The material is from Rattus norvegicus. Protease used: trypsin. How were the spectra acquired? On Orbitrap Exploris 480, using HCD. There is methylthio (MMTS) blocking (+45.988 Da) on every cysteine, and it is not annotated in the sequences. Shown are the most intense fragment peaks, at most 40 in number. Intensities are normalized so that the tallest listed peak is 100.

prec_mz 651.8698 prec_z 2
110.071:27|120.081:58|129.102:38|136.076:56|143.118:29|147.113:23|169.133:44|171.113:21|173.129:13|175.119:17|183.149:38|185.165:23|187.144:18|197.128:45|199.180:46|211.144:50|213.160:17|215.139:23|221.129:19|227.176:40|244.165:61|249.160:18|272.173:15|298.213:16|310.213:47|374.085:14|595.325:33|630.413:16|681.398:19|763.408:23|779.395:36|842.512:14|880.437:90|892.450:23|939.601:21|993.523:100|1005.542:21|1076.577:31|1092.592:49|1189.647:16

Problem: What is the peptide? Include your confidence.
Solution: LPVLTCTLQLR
ID confidence: 99%

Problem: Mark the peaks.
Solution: y1 at 175.12; a2 at 183.15; b2 at 211.14; b3 at 310.21; y10++ at 595.33; y6 at 779.40; y7 at 880.44; y8 at 993.52; y9 at 1092.59; y10 at 1189.65

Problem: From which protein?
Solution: Pyridoxal-dependent decarboxylase domain-containing protein 1 (Pdxdc1, A0A1W2Q6L1), residues 523 to 533.

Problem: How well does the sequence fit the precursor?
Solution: theoretical_mz=651.8673; error=+3.9 ppm.

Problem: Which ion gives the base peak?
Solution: The ion y8 gives the peak at m/z 993.523; it corresponds to the last 8 residues (LTCTLQLR), charge 1+.

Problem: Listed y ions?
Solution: y1, y6, y7, y8, y9 and y10.